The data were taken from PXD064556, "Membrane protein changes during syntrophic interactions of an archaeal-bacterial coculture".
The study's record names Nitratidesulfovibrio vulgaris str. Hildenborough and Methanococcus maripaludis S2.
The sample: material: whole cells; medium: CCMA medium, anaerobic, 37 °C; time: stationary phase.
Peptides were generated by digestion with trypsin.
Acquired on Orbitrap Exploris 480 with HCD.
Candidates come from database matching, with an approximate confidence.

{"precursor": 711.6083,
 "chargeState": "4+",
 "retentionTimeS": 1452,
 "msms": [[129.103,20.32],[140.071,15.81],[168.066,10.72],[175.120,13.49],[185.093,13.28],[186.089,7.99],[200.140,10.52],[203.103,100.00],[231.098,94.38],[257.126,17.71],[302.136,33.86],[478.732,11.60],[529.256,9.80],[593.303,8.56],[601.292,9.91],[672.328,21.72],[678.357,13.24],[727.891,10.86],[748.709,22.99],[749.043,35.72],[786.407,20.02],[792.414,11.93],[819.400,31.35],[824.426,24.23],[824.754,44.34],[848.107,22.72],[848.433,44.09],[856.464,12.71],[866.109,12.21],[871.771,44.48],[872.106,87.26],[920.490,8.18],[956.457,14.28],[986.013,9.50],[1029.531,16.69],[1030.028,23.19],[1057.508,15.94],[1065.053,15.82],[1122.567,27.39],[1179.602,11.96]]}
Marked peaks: 175.12 [y1]; 186.09 [internal AN]; 203.10 [a2]; 231.10 [b2]; 257.13 [internal AAN]; 302.14 [b3]; 478.73 [y8^2]; 529.26 [y9^2]; 593.30 [y10^2]; 601.29 [y5]; 672.33 [y6]; 678.36 [y12^2]; 727.89 [y13^2]; 748.71 [y20^3]; 749.04 [y20^3 13C]; 786.41 [y21^3]; 792.41 [y14^2]; 819.40 [y7]; 824.43 [y22^3]; 824.75 [y22^3 13C]; 856.46 [y15^2]; 871.77 [y24^3]; 872.11 [y24^3 13C]; 920.49 [y16^2]; 956.46 [y8]; 986.01 [y17^2]; 1029.53 [y18^2]; 1030.03 [y18^2 13C]; 1057.51 [y9]; 1065.05 [y19^2]; 1122.57 [y20^2]
Best hit: TEAANLDASMQKEVGIKTHFATMGHR, 99%
Elemental formula: C120H195N37O39S2 | Theoretical neutral mass: 2842.3854 Da | Precursor error: +6.6 ppm | Intensity explained: 84% | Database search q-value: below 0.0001 | From protein: Zinc resistance-associated protein homolog (DVU_3384, Q725P0) | Location: 111-136 | Measured neutral mass: 2842.404 Da | Order not fixed by the main ion series: T1-E2, G15-I16, T22-H25